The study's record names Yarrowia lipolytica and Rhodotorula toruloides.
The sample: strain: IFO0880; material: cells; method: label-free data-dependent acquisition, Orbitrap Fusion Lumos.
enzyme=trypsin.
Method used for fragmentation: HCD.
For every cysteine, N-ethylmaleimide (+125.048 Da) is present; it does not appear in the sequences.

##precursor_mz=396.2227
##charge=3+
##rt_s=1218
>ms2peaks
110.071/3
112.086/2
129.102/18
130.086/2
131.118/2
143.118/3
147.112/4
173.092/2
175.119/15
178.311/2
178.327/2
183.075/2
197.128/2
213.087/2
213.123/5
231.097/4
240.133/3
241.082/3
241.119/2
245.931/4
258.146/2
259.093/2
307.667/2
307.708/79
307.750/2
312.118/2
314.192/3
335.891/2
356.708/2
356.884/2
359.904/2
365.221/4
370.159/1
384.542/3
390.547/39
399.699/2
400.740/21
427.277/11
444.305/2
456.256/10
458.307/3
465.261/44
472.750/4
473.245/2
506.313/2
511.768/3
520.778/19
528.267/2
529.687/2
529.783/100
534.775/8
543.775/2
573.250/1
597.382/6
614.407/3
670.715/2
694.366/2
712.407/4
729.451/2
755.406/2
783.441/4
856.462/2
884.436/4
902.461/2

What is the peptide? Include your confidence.
KEEADGIIRR (confident)

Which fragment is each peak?
112.086	imm(R-17)
175.119	y1
231.097	int. EE-28
240.133	b2-18
241.082	int. EE-18
241.119	b2-17
258.146	b2
259.093	int. EE
307.708	y5^2+
314.192	y2-17
356.708	y6-17^2+
365.221	y6^2+
370.159	b3-17
390.547	precursor-17^3+
400.740	y7^2+
427.277	y3-17
444.305	y3
456.256	y8-18^2+
465.261	y8^2+
520.778	y9-18^2+
529.783	y9^2+
573.250	b5
597.382	y5-17
614.407	y5
712.407	y6-17
783.441	y7-17

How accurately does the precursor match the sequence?
The calculated m/z comes out at 396.2228, for an error of -0.3 ppm.